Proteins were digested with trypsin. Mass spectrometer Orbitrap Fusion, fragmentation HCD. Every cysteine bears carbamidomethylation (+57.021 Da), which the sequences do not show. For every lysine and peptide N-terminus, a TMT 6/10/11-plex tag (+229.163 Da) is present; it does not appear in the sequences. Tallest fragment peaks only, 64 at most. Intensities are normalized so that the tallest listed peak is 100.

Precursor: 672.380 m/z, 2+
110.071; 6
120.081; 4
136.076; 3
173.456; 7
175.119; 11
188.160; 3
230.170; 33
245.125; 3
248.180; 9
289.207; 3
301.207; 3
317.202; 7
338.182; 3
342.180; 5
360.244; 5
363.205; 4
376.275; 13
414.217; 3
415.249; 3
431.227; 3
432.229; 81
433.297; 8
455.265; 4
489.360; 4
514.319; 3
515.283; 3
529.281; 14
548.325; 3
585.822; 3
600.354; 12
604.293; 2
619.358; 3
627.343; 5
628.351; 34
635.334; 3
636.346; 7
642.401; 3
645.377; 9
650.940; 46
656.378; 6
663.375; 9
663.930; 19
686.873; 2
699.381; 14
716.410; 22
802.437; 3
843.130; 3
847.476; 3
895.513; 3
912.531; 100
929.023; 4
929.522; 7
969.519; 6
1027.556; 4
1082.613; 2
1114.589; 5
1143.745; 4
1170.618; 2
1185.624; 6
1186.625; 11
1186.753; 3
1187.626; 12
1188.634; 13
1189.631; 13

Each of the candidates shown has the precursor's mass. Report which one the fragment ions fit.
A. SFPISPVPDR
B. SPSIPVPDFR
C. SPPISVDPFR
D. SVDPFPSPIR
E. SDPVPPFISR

E, which is SDPVPPFISR. b and y ion matches: 3 for A, 3 for B, 3 for C, 5 for D and 11 for E.

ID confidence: secure, 99%
Matched peaks:
120.081  immonium F
175.119  y(1)
230.170  intact tag
245.125  y(2)-17
289.207  a(1)
317.202  b(1)
342.180  internal PPF
414.217  b(2)-18
432.229  b(2)
455.265  internal PPFI
529.281  b(3)
600.354  a(4)
619.358  y(5)
628.351  b(4)
663.375  p-18^2
699.381  y(6)-17
716.410  y(6)
912.531  y(8)
969.519  b(7)
1027.556  y(9)
1082.613  b(8)